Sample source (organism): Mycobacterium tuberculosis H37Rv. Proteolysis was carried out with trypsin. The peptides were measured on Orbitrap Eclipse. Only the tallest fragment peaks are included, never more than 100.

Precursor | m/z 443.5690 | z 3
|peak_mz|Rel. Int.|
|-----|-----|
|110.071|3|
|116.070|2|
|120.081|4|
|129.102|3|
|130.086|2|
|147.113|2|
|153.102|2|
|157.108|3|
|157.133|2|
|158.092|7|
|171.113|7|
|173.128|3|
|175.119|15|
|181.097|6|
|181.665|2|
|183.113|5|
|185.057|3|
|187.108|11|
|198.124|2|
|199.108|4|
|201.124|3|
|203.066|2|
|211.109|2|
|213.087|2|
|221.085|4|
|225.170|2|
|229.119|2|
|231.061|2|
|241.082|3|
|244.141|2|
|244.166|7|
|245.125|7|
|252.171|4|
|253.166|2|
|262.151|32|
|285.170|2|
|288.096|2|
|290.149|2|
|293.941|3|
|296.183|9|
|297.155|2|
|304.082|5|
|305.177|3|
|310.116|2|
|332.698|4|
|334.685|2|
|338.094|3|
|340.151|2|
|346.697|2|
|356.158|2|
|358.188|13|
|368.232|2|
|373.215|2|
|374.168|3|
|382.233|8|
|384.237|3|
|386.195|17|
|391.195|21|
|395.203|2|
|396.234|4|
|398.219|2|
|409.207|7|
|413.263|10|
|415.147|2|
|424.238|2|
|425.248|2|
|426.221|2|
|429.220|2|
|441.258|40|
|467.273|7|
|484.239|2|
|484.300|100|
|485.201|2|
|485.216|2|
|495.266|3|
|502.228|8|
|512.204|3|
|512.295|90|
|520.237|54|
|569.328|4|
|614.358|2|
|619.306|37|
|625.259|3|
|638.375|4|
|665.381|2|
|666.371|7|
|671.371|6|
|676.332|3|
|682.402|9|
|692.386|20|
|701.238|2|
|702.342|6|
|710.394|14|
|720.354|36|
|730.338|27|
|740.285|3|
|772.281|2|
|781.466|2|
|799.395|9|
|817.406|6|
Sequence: RLGGGAPTVEESR
P(correct): 0.99
Chemical formula: C54H93N19O20
Theoretical neutral mass: 1327.6844 Da
Explained intensity: 70%
Backbone bonds with an ion: 9 of 12
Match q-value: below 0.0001
From protein: Possible acyltransferase (Rv3814c, O07809)
Location: 219-231
Annotated peaks: 175.119 y1 | 262.151 y2 | 391.195 y3 | 520.237 y4 | 619.306 y5 | 720.354 y6 | 817.406 y7 | 409.207 y7 2+ | 384.237 b4 | 441.258 b5 | 512.295 b6 | 305.177 b7 2+ | 710.394 b8 | 157.108 y1-H2O | 158.092 y1-NH3 | 244.141 y2-H2O | 245.125 y2-NH3 | 374.168 y3-NH3 | 502.228 y4-H2O | 702.342 y6-H2O | 799.395 y7-H2O | 253.166 b2-NH3 | 495.266 b6-NH3 | 692.386 b8-H2O | 346.697 b8-H2O 2+ | 396.234 b9-H2O 2+ | 413.263 a5 | 484.300 a6 | 682.402 a8 | 171.113 internal-LG | 173.128 internal-TV-CO | 181.097 internal-PT-H2O | 183.113 internal-TV-H2O | 199.108 internal-PT | 201.124 internal-TV | 211.109 internal-VE-H2O | 229.119 internal-VE